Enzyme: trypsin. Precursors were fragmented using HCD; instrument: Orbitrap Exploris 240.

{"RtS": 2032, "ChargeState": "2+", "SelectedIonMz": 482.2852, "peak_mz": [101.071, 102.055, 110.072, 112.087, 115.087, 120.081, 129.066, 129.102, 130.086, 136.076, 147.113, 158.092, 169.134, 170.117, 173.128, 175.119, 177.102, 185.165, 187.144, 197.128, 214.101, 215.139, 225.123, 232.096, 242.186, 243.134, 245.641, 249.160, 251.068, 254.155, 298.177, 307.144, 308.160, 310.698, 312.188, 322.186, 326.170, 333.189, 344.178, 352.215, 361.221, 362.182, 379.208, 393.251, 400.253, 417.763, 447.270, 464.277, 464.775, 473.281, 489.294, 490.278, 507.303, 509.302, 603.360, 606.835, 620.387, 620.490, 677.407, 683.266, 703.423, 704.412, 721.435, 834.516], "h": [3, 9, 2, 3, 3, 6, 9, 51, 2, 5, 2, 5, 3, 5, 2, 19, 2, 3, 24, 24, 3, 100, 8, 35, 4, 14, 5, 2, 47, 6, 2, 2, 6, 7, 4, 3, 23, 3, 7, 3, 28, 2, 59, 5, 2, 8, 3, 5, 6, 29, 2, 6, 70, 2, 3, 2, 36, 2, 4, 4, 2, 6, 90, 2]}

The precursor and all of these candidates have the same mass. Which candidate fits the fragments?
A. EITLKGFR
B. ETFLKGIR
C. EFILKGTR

Selected: A, EITLKGFR.

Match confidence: 99%
Peak labels: {"102.055": "a1", "112.087": "imm. R-NH3", "120.081": "imm. F", "158.092": "y1-NH3", "175.119": "y1", "215.139": "a2", "225.123": "b2-H2O", "242.186": "int LK", "243.134": "b2", "245.641": "y4-NH3(2+)", "254.155": "y4(2+)", "310.698": "y5(2+)", "322.186": "y2", "326.170": "b3-H2O", "333.189": "int KGF", "344.178": "b3", "352.215": "y6-H2O(2+)", "361.221": "y6(2+)", "362.182": "y3-NH3", "379.208": "y3", "400.253": "int TLKG", "417.763": "y7(2+)", "473.281": "parent-H2O(2+)", "489.294": "y4-H2O", "490.278": "y4-NH3", "507.303": "y4", "603.360": "y5-NH3", "620.387": "y5", "703.423": "y6-H2O", "704.412": "y6-NH3", "721.435": "y6", "834.516": "y7"}